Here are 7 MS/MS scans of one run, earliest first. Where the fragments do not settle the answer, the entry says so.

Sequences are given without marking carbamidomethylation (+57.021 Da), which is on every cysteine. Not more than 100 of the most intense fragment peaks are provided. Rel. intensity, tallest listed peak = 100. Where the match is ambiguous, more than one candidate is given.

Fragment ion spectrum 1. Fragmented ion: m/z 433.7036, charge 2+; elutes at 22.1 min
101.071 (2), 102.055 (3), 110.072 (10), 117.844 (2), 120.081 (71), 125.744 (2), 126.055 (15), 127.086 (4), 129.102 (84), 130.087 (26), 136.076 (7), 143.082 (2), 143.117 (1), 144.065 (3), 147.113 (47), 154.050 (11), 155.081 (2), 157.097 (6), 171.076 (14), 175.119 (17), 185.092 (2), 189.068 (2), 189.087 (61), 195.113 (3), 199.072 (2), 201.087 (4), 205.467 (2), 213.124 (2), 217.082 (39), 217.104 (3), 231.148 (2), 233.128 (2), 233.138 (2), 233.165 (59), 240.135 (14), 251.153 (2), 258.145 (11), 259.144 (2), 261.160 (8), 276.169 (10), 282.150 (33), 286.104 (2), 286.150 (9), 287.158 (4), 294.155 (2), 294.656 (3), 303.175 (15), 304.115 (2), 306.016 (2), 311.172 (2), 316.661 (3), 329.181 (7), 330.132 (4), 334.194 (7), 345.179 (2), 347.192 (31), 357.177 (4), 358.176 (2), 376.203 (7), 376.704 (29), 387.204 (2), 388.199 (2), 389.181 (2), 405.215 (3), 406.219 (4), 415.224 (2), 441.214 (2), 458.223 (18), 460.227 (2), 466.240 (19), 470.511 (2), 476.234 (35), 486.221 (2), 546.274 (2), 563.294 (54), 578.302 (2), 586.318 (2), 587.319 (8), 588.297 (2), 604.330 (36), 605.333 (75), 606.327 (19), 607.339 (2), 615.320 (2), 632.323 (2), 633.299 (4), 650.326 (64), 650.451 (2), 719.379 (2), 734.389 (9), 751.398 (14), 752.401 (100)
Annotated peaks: {"175.119": "y1", "303.175": "y2", "466.240": "y3", "563.294": "y4", "282.150": "y4^2+", "650.326": "y5", "217.082": "b2", "304.115": "b3", "286.150": "y2-NH3", "546.274": "y4-NH3", "632.323": "y5-H2O", "633.299": "y5-NH3", "316.661": "y5-H2O^2+", "199.072": "b2-H2O", "286.104": "b3-H2O", "189.087": "a2", "389.181": "int(PYQ)", "101.071": "imm. Q", "102.055": "imm. E", "136.076": "imm. Y"}
Interpretation: SESPYQR
Match confidence: very strong
Chemical formula: C36H55N11O14; Backbone bonds with an ion: 5 of 6; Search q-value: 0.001; Species: Homo sapiens; Measured neutral mass: 865.393 Da

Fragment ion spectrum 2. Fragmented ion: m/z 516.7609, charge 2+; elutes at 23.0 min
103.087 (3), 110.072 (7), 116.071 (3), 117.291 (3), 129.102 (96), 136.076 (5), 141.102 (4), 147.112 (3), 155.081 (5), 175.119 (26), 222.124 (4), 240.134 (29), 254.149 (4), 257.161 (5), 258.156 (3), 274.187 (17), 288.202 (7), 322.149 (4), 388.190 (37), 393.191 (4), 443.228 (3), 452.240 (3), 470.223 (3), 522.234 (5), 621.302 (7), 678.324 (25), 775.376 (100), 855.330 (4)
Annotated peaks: {"175.119": "y1", "393.191": "y3", "522.234": "y4", "621.302": "y5", "678.324": "y6", "775.376": "y7", "388.190": "y7^2+", "452.240": "y8^2+", "240.134": "b2-H2O", "155.081": "int(PG)", "254.149": "int(PGV)", "470.223": "int(PGVES)"}
Interpretation: EKPGVESMR
Match confidence: very strong
Chemical formula: C42H73N13O15S; Backbone bonds with an ion: 7 of 8; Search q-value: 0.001; Species: Homo sapiens; Measured neutral mass: 1031.507 Da

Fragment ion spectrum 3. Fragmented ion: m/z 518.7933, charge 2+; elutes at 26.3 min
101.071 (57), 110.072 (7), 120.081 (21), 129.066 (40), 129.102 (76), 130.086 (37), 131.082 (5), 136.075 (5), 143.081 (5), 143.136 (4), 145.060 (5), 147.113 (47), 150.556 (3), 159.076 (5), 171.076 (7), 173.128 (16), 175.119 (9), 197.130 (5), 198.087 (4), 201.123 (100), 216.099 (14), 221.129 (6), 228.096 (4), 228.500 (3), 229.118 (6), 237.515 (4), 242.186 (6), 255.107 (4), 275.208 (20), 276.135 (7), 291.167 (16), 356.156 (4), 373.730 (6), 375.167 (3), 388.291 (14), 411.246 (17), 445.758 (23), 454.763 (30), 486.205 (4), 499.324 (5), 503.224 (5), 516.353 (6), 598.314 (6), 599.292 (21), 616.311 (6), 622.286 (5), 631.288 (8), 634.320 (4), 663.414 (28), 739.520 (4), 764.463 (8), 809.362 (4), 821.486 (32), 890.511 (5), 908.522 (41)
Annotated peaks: {"147.113": "y1", "275.208": "y2", "388.291": "y3", "516.353": "y4", "663.414": "y5", "764.463": "y6", "821.486": "y7", "411.246": "y7^2+", "908.522": "y8", "454.763": "y8^2+", "129.066": "b2", "216.099": "b3", "129.102": "y1-H2O", "130.086": "y1-NH3", "499.324": "y4-NH3", "373.730": "y6-H2O^2+", "890.511": "y8-H2O", "445.758": "y8-H2O^2+", "198.087": "b3-H2O", "255.107": "b4-H2O", "356.156": "b5-H2O", "503.224": "b6-H2O", "631.288": "b7-H2O", "101.071": "a2", "131.082": "int(AS-CO)", "145.060": "int(SG)", "159.076": "int(AS)", "242.186": "int(LK)", "276.135": "int(FQ)", "120.081": "imm. F"}
Interpretation: GASGTFQLKK
Match confidence: very strong
Chemical formula: C46H77N13O14; Backbone bonds with an ion: 8 of 9; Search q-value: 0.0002; Species: Homo sapiens; Measured neutral mass: 1035.572 Da

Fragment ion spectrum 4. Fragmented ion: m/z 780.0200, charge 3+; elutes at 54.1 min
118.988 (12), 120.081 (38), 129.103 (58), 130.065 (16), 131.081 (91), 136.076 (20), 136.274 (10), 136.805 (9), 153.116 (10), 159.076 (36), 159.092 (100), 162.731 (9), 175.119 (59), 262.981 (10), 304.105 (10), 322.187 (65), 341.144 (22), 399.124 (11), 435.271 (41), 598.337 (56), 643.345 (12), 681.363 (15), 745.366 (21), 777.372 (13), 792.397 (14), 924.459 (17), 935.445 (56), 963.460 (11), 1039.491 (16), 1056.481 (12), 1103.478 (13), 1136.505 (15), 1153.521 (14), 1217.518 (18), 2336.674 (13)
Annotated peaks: {"175.119": "y1", "322.187": "y2", "435.271": "y3", "598.337": "y4", "745.366": "y5", "1103.478": "y8", "1217.518": "y9", "159.076": "b2", "643.345": "b7", "935.445": "b9", "924.459": "y7-CH4SO", "1153.521": "y9-CH4SO", "131.081": "a2", "120.081": "imm. F", "136.076": "imm. Y", "159.092": "imm. W"}
Interpretation: SALGDKAYEWNDNEM(ox)YLFR
Match confidence: very strong
Chemical formula: C104H148N26O34S; Backbone bonds with an ion: 10 of 18; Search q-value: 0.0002; Species: Homo sapiens; Measured neutral mass: 2337.038 Da

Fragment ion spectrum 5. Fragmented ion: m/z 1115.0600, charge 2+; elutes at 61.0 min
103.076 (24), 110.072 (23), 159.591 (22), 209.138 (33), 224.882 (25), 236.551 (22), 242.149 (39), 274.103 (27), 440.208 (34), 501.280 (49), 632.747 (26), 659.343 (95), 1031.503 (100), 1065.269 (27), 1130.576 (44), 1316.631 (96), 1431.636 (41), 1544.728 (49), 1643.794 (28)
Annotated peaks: {"501.280": "y4", "659.343": "y6", "1031.503": "y10", "1130.576": "y11", "1316.631": "y13", "1431.636": "y14", "1544.728": "y15", "1643.794": "y16", "274.103": "b3", "440.208": "b5-H2O", "242.149": "int(LQ)"}
Interpretation: SEGALQVLDGEVGSLDGTPQTR
Match confidence: strong
Chemical formula: C92H153N27O37; Backbone bonds with an ion: 9 of 21; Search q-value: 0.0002; Species: Homo sapiens; Measured neutral mass: 2228.105 Da

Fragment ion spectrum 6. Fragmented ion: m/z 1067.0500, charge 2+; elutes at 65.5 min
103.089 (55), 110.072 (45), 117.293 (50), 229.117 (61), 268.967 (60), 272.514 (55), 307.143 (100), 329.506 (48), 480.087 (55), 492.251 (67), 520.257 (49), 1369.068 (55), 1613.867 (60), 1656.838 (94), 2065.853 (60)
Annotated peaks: {"307.143": "y2", "520.257": "y4", "229.117": "b2", "1613.867": "b14"}
Interpretation: DIFTPNDERLLSIVNVCK
Match confidence: weak
Measured neutral mass: 2132.085 Da

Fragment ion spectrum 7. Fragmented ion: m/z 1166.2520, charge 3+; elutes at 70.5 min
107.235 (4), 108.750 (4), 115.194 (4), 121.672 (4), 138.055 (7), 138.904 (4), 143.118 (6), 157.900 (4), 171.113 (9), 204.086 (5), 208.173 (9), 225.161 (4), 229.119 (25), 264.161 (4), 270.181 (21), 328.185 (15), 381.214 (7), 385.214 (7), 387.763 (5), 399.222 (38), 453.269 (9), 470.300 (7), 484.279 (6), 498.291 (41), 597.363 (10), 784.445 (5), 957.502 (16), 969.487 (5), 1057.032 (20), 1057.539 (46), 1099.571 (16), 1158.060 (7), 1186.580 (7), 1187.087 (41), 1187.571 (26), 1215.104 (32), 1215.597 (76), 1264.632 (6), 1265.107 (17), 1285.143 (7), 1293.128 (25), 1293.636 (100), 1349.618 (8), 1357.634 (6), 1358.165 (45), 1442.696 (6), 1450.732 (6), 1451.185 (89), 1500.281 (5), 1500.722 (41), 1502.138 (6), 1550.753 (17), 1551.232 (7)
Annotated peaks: {"1099.571": "y10", "1057.032": "y20^2+", "1158.060": "y22^2+", "1186.580": "y23^2+", "1215.104": "y24^2+", "1264.632": "y25^2+", "1293.128": "y26^2+", "1357.634": "y27^2+", "171.113": "b2", "270.181": "b3", "399.222": "b4", "498.291": "b5", "597.363": "b6", "969.487": "b9", "381.214": "b4-H2O", "143.118": "a2", "470.300": "a5", "328.185": "int(VEV)", "1057.539": "y20^2+ isotope", "1215.597": "y24^2+ isotope"}
Interpretation: GIVEVVWEGVGGSDAEAMGEIGRVPEVVQTSSPR
Match confidence: strong
Chemical formula: C150H242N42O52S; Backbone bonds with an ion: 13 of 33; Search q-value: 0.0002; Species: Homo sapiens; Measured neutral mass: 3495.734 Da

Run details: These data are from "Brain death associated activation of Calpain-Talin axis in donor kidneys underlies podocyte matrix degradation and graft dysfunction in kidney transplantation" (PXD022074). The origin of the sample is Homo sapiens. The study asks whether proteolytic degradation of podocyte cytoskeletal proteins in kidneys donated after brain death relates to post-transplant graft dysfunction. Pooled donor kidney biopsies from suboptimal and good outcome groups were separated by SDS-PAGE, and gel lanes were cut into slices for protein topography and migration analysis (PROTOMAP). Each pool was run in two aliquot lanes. Sample details: run type: fraction series; material: kidney cortex biopsy, pooled; fraction: gel slice 07. Cleaved with trypsin. Measured on Q Exactive HF.